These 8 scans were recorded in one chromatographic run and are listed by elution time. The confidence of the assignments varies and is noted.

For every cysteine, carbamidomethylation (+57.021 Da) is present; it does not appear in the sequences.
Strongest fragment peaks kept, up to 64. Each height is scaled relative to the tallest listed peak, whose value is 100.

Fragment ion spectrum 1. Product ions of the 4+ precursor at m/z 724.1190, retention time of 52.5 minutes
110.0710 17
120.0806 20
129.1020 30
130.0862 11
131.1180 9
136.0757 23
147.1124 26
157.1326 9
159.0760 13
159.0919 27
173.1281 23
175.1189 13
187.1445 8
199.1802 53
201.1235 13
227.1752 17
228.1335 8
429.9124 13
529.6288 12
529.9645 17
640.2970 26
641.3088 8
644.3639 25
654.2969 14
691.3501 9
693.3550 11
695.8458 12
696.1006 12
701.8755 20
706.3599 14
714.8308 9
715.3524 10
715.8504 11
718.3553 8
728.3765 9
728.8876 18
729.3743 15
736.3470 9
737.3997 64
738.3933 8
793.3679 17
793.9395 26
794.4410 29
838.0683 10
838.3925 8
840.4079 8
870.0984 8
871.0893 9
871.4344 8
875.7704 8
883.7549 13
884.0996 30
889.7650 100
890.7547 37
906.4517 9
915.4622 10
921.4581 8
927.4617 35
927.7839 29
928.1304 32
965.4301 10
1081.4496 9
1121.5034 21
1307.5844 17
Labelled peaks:
| m/z | ion |
|---|---|
| 175.12 | y1 |
| 644.36 | y11 2+ |
| 429.91 | y11 3+ |
| 701.88 | y12 2+ |
| 737.40 | y13 2+ |
| 793.94 | y14 2+ |
| 529.63 | y14 3+ |
| 889.77 | y23 3+ |
| 927.46 | y24 3+ |
| 695.85 | y24 4+ |
| 227.18 | b2 |
| 1121.50 | b10 |
| 1307.58 | b11 |
| 654.30 | b11 2+ |
| 728.89 | y13-NH3 2+ |
| 199.18 | a2 |
| 173.13 | int IS-CO |
| 201.12 | int IS |
| 136.08 | immonium Y |
| 159.09 | immonium W |
| 529.96 | y14 3+ 13C |
| 696.10 | y24 4+ 13C |
| 794.44 | y14 2+ 13C |
Shortlist:
  LLGYDRCDAGWLADGSVRYPISRPR	fair
  ILGYDRCDAGWLADGSVRYPISRPR	speculative
The sequence fits with Ile and with Leu.

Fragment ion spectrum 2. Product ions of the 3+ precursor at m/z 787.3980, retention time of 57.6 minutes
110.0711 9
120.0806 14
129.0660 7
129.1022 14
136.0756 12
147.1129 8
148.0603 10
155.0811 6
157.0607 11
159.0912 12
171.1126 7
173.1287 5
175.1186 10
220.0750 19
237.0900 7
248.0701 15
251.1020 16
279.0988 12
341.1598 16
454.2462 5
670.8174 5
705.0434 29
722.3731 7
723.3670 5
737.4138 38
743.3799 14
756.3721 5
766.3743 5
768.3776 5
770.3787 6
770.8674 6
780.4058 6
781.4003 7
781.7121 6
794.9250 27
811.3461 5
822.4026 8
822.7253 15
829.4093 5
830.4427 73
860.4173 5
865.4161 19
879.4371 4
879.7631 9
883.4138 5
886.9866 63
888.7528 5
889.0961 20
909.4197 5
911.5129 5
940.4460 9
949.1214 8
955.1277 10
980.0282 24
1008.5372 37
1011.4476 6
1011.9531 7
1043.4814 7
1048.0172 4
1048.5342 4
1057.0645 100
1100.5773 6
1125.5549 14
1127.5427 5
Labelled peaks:
| m/z | ion |
|---|---|
| 175.12 | y1 |
| 737.41 | y13 2+ |
| 794.93 | y14 2+ |
| 830.44 | y15 2+ |
| 886.99 | y16 2+ |
| 980.03 | y17 2+ |
| 1008.54 | y18 2+ |
| 1057.06 | y19 2+ |
| 705.04 | y19 3+ |
| 1100.58 | y20 2+ |
| 248.07 | b2 |
| 220.08 | a2 |
| 781.40 | parent-H2O 3+ |
| 155.08 | int PG |
| 341.16 | int PGW |
| 454.25 | int PGWL |
| 136.08 | immonium Y |
| 159.09 | immonium W |
Shortlist:
  CSPGWLADGSVRYPIITPSQR	firm
Molecular formula: C104H162N30O31S
Bonds covered: 9 of 20
Source protein: Brevican core protein (Bcan, Q61361)
Position in protein: 300-320

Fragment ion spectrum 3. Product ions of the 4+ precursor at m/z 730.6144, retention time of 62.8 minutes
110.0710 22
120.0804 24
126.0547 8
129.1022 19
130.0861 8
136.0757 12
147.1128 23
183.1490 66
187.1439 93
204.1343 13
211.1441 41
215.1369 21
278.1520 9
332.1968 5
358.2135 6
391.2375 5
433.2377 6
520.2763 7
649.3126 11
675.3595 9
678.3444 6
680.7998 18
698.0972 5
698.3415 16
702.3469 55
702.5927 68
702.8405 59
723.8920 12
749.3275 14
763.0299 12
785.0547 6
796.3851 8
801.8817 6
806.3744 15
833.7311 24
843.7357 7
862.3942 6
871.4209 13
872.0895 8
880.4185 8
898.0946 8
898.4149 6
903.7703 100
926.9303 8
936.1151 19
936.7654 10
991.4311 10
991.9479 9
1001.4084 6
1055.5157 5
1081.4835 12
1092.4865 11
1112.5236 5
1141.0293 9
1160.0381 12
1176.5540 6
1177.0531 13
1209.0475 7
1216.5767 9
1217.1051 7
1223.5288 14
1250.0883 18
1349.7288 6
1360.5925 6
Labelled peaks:
| m/z | ion |
|---|---|
| 147.11 | y1 |
| 278.15 | y2 |
| 391.24 | y3 |
| 520.28 | y4 |
| 1092.49 | y9 |
| 1223.53 | y10 |
| 1360.59 | y11 |
| 680.80 | y11 2+ |
| 749.33 | y12 2+ |
| 926.93 | y15 2+ |
| 1112.52 | y18 2+ |
| 1141.03 | y19 2+ |
| 1176.55 | y20 2+ |
| 1250.09 | y21 2+ |
| 833.73 | y21 3+ |
| 871.42 | y22 3+ |
| 903.77 | y23 3+ |
| 936.12 | y24 3+ |
| 702.35 | y24 4+ |
| 211.14 | b2 |
| 843.74 | b22 3+ |
| 129.10 | y1-H2O |
| 130.09 | y1-NH3 |
| 183.15 | a2 |
| 332.20 | int IFA |
| 358.21 | int PIF |
| 110.07 | immonium H |
| 120.08 | immonium F |
| 702.59 | y24 4+ 13C |
| 702.84 | y24 4+ 13C2 |
| 1177.05 | y20 2+ 13C |
Shortlist:
  LPPIFAGNKEELIHHMDEVNDELMK	firm
Molecular formula: C129H203N33O40S2
Bonds covered: 16 of 24
Source protein: Epidermal growth factor receptor kinase substrate 8-like protein 2 (Eps8l2, Q99K30)
Position in protein: 578-602

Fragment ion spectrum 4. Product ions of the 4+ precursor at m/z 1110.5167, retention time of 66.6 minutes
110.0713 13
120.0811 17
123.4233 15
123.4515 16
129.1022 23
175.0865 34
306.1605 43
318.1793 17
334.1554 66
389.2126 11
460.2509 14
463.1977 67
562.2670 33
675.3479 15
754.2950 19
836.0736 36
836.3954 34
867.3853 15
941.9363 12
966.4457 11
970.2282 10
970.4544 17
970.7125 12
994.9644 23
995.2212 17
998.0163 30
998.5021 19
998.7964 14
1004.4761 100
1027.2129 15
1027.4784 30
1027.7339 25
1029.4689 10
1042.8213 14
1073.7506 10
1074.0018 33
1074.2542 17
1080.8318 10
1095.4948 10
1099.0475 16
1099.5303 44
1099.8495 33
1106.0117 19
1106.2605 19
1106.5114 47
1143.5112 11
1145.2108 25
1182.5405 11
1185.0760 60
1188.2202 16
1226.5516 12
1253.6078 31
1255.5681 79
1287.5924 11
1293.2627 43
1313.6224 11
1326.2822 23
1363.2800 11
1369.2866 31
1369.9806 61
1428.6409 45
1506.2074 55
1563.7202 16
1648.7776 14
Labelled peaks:
| m/z | ion |
|---|---|
| 318.18 | y3 |
| 389.21 | y4 |
| 460.25 | y5 |
| 1029.47 | y9 |
| 998.02 | y17 2+ |
| 1099.05 | y19 2+ |
| 1185.08 | y21 2+ |
| 1253.61 | y22 2+ |
| 836.07 | y22 3+ |
| 1506.21 | y27 2+ |
| 1004.48 | y27 3+ |
| 1563.72 | y28 2+ |
| 1042.82 | y28 3+ |
| 1648.78 | y30 2+ |
| 1099.53 | y30 3+ |
| 1145.21 | y31 3+ |
| 1188.22 | y32 3+ |
| 1226.55 | y33 3+ |
| 1255.57 | y34 3+ |
| 1293.26 | y35 3+ |
| 1326.28 | y36 3+ |
| 994.96 | y36 4+ |
| 1369.29 | y37 3+ |
| 1073.75 | y38 4+ |
| 334.16 | b2 |
| 463.20 | b3 |
| 562.27 | b4 |
| 675.35 | b5 |
| 1143.51 | b9 |
| 1313.62 | b11 |
| 1428.64 | b12 |
| 129.10 | y1-H2O |
| 1182.54 | b10-H2O |
| 306.16 | a2 |
| 1106.01 | parent-H2O 4+ |
| 1106.26 | parent-NH3 4+ |
| 110.07 | immonium H |
| 120.08 | immonium F |
| 995.22 | y36 4+ 13C |
| 1074.00 | y38 4+ 13C |
| 1074.25 | y38 4+ 13C2 |
| 1106.51 | parent-NH3 4+ 13C |
Shortlist:
  FWEVISDEHGIDPTGSYHGDSDLQLERINVYYNEAAGNK	good
Molecular formula: C196H284N52O67
Bonds covered: 19 of 38
Source protein: Tubulin beta-2A chain (TUBB2A, Q13885)
Position in protein: 20-58

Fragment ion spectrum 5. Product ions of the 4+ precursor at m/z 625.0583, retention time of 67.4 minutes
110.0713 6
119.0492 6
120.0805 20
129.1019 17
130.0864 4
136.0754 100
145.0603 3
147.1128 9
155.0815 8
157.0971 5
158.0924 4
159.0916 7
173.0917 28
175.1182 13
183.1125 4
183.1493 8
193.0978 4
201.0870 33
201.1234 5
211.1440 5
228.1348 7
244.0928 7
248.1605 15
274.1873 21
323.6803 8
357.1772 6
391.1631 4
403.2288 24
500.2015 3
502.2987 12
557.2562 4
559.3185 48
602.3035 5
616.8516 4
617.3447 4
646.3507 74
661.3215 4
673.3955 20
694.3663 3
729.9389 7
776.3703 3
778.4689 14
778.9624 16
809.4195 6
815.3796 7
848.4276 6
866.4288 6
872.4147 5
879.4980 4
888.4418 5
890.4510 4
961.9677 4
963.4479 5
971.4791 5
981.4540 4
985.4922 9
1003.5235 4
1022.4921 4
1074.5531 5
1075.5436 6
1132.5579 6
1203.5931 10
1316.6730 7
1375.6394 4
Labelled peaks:
| m/z | ion |
|---|---|
| 175.12 | y1 |
| 274.19 | y2 |
| 403.23 | y3 |
| 502.30 | y4 |
| 559.32 | y5 |
| 646.35 | y6 |
| 323.68 | y6 2+ |
| 809.42 | y7 |
| 866.43 | y8 |
| 981.45 | y9 |
| 201.09 | b2 |
| 557.26 | b5 |
| 1074.55 | b9 |
| 1203.59 | b10 |
| 602.30 | b10 2+ |
| 1316.67 | b11 |
| 694.37 | b12 2+ |
| 158.09 | y1-NH3 |
| 848.43 | y8-H2O |
| 963.45 | y9-H2O |
| 888.44 | y16-H2O 2+ |
| 961.97 | y17-H2O 2+ |
| 173.09 | a2 |
| 129.10 | int GV-CO |
| 145.06 | int SG |
| 157.10 | int GV |
| 228.13 | int LN |
| 244.09 | int NE |
| 357.18 | int ELN |
| 391.16 | int NEF |
| 120.08 | immonium F |
| 136.08 | immonium Y |
Shortlist:
  AELNEFLTRELAEDGYSGVEVR	firm
Molecular formula: C108H169N29O39
Bonds covered: 15 of 21

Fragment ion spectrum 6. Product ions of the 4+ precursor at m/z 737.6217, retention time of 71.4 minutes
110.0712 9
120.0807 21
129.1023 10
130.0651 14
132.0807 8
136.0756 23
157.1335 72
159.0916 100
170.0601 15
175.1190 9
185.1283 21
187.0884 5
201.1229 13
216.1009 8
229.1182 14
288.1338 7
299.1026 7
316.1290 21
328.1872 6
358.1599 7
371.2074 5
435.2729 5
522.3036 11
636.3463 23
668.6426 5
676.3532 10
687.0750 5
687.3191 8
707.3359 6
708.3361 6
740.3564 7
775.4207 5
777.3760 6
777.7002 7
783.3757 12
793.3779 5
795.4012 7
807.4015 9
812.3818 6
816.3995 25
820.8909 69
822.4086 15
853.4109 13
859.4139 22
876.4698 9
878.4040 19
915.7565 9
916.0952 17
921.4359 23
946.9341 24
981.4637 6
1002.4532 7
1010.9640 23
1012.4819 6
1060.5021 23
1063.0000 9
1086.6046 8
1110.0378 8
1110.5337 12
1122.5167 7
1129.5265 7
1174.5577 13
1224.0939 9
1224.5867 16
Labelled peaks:
| m/z | ion |
|---|---|
| 676.35 | y6 |
| 775.42 | y7 |
| 876.47 | y8 |
| 1086.60 | y10 |
| 795.40 | b7 |
| 1129.53 | b10 |
| 129.10 | y1-H2O |
| 110.07 | immonium H |
| 120.08 | immonium F |
| 136.08 | immonium Y |
Shortlist:
  LHLQSTDYGNFLANEASPLTVSVIDDK	tentative
Another precursor seems to contribute: ALWEVEVVQHDPCRGGAGYWNSLFR (4+, m/z 737.36): y1 175.12, b2 185.13, b3 371.21, y3 435.27, y4 522.30, y5 636.35

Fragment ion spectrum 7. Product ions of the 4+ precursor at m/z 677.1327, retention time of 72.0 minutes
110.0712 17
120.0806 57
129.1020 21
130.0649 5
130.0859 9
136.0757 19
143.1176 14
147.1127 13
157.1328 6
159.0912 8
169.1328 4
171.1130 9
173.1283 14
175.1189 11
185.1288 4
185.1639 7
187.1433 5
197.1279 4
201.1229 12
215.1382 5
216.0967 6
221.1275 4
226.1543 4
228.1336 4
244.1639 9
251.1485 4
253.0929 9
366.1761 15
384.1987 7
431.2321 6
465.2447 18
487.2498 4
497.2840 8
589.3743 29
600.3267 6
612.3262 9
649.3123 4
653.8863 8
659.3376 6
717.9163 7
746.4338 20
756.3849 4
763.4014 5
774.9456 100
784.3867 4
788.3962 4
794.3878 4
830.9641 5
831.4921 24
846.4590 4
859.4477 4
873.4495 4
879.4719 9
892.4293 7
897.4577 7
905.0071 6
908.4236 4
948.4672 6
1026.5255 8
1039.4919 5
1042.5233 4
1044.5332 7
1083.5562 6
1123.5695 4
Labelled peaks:
| m/z | ion |
|---|---|
| 175.12 | y1 |
| 589.37 | y10 2+ |
| 653.89 | y11 2+ |
| 717.92 | y12 2+ |
| 746.43 | y13 2+ |
| 774.95 | y14 2+ |
| 831.49 | y15 2+ |
| 905.01 | y16 2+ |
| 384.20 | b3 |
| 497.28 | b4 |
| 1044.53 | b9 |
| 879.47 | b8-H2O |
| 1026.53 | b9-H2O |
| 756.38 | b14-NH3 2+ |
| 143.12 | int IG-CO |
| 157.13 | int AL-CO |
| 171.11 | int IG |
| 185.13 | int AL |
| 228.13 | int IGG |
| 251.15 | int HL |
| 110.07 | immonium H |
| 120.08 | immonium F |
Shortlist:
  VFHLPTTTFIGGQEPALPLREIIR	good
Molecular formula: C126H201N33O33
Bonds covered: 10 of 23
Source protein: 2-oxoglutarate dehydrogenase complex component E1 (Ogdh, Q60597)
Position in protein: 185-208

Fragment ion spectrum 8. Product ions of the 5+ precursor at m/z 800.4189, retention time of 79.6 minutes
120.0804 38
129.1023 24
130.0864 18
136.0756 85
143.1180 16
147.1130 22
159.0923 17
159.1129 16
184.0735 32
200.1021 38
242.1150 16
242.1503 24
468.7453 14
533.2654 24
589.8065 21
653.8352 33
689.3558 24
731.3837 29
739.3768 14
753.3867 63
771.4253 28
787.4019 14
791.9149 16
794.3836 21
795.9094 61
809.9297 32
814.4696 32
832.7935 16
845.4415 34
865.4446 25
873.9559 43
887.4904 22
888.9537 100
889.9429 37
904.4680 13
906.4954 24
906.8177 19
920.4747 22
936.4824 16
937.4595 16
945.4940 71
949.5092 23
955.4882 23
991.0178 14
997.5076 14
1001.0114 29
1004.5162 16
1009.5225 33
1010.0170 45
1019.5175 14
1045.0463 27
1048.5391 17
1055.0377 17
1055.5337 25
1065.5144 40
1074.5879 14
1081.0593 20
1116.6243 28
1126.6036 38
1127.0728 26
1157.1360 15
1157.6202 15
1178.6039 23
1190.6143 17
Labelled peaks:
| m/z | ion |
|---|---|
| 147.11 | y1 |
| 814.47 | y8 |
| 1116.62 | y11 |
| 731.38 | y14 2+ |
| 795.91 | y15 2+ |
| 845.44 | y16 2+ |
| 888.95 | y17 2+ |
| 945.49 | y18 2+ |
| 1009.52 | y19 2+ |
| 1045.05 | y20 2+ |
| 1190.61 | y22 2+ |
| 865.44 | b7 |
| 936.48 | b8 |
| 468.75 | b8 2+ |
| 1065.51 | b9 |
| 533.27 | b9 2+ |
| 1178.60 | b10 |
| 589.81 | b10 2+ |
| 653.84 | b11 2+ |
| 689.36 | b12 2+ |
| 753.39 | b13 2+ |
| 809.93 | b14 2+ |
| 873.96 | b15 2+ |
| 955.49 | b16 2+ |
| 991.02 | b17 2+ |
| 1055.04 | b18 2+ |
| 1019.52 | b27 3+ |
| 129.10 | y1-H2O |
| 130.09 | y1-NH3 |
| 787.40 | y15-NH3 2+ |
| 1001.01 | y19-NH3 2+ |
| 200.10 | int QA |
| 242.15 | int LQ |
| 136.08 | immonium Y |
| 1010.02 | y19 2+ 13C |
| 1055.53 | b18 2+ 13C |
Shortlist:
  KVHEEEIAELQAQIQYAQISVEMDVSSKPDLSAALK	good
Molecular formula: C174H285N45O60S
Bonds covered: 20 of 35
Source protein: Neurofilament light polypeptide (Nefl, P08551)
Position in protein: 225-260

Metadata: The study covers Homo sapiens and Mus musculus. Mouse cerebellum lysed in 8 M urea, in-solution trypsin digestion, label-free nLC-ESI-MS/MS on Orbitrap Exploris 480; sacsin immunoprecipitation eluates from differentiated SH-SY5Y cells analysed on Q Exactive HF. Sample details: strain: C57BL/6; material: cerebellum; genotype: wild type; extract: whole tissue lysate (8 M urea); method: Orbitrap Exploris 480. Enzyme: trypsin. MS2 fragmentation method: HCD.